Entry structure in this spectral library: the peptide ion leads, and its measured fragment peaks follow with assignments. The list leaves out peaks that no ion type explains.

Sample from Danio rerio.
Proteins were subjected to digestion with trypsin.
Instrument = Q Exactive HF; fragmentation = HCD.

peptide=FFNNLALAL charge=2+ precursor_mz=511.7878
1. (120.081,24) imm(F)
2. (132.102,100) y1
3. (185.129,26) y2-H2O
4. (203.139,77) y2
5. (228.135,3) int(NL)
6. (229.094,9) int(NN)
7. (256.166,4) int(ALA)
8. (262.120,6) int(FN)
9. (267.150,12) a2
10. (295.145,5) b2
11. (299.172,6) int(NLA)
12. (316.224,3) y3
13. (342.178,13) int(NNL)
14. (376.162,7) int(FNN)
15. (409.188,6) b3
16. (413.214,8) int(NNLA)
17. (489.247,6) int(FNNL)
18. (506.201,5) b4-NH3
19. (523.232,15) b4
20. (608.323,6) a5
21. (619.290,9) b5-NH3
22. (636.315,22) b5
23. (679.357,5) a6
24. (690.326,28) b6-NH3
25. (707.352,25) b6
26. (803.410,10) b7-NH3
27. (820.432,5) b7
Est. probability: 99%

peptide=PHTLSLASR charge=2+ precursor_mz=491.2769
1. (110.072,27) imm(H)
2. (158.092,2) y1-NH3
3. (173.128,1) int(LS-CO)
4. (175.119,7) y1
5. (201.124,2) int(LS)
6. (207.125,15) a2
7. (217.108,2) b2-H2O
8. (235.119,100) b2
9. (239.114,8) int(HT)
10. (245.125,2) y2-NH3
11. (262.152,1) y2
12. (316.162,2) y3-NH3
13. (318.154,1) b3-H2O
14. (333.189,3) y3
15. (336.167,4) b3
16. (433.747,46) y8-H2O²⁺
17. (442.752,33) y8²⁺
18. (446.274,4) y4
19. (482.273,22) p-H2O²⁺
20. (533.306,16) y5
21. (646.390,31) y6
22. (729.427,26) y7-H2O
23. (747.438,99) y7
24. (866.484,2) y8-H2O
25. (884.500,10) y8
Est. probability: 99%

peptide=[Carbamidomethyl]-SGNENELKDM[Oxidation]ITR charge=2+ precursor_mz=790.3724
1. (117.066,5) a1
2. (175.120,15) y1
3. (276.166,12) y2
4. (316.126,6) b3
5. (389.249,5) y3
6. (445.167,7) b4
7. (472.291,7) y4-CH4SO
8. (536.286,12) y4
9. (587.313,12) y5-CH4SO
10. (651.314,23) y5
11. (681.326,5) y11-NH3²⁺
12. (686.343,9) y12-CH4SO²⁺
13. (688.253,11) b6
14. (689.836,5) y11²⁺
15. (715.410,8) y6-CH4SO
16. (718.341,8) y12²⁺
17. (758.375,100) p-CH4SO²⁺
18. (779.403,13) y6
19. (781.374,14) p-H2O²⁺
20. (781.864,28) p-NH3²⁺
21. (828.494,8) y7-CH4SO
22. (892.494,8) y7
23. (1021.536,4) y8
24. (1044.449,6) b9
25. (1071.579,8) y9-CH4SO
26. (1135.579,6) y9
27. (1264.607,4) y10
Est. probability: 85%

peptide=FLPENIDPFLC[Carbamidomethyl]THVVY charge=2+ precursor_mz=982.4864
1. (110.072,31) imm(H)
2. (120.081,63) imm(F)
3. (133.044,13) imm(C(cam))
4. (136.076,16) imm(Y)
5. (233.166,50) a2
6. (261.159,26) b2
7. (341.146,81) int(PEN)
8. (358.211,76) b3
9. (454.232,41) int(LPEN)
10. (517.275,12) y4
11. (569.257,100) int(PENID)
12. (584.274,14) b5-NH3
13. (756.350,21) int(PFLC[Carbamidomethyl]TH)
14. (778.363,18) y6
15. (852.414,30) y14²⁺
16. (891.439,12) y7
17. (926.474,12) b8
18. (1135.563,90) y9
19. (1250.586,35) y10
20. (1363.680,14) y11
21. (1477.710,20) y12
22. (1703.793,15) y14
Est. probability: 99%

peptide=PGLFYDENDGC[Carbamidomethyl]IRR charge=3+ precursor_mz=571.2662
1. (120.081,79) imm(F)
2. (133.043,27) imm(C(cam))
3. (136.076,47) imm(Y)
4. (155.082,84) b2
5. (175.120,67) y1
6. (268.166,34) b3
7. (331.183,38) y5²⁺
8. (510.237,26) y8²⁺
9. (649.285,49) y10²⁺
10. (722.819,59) y11²⁺
11. (723.320,62) y11²⁺ iso1
12. (807.873,100) y13²⁺
Est. probability: 99%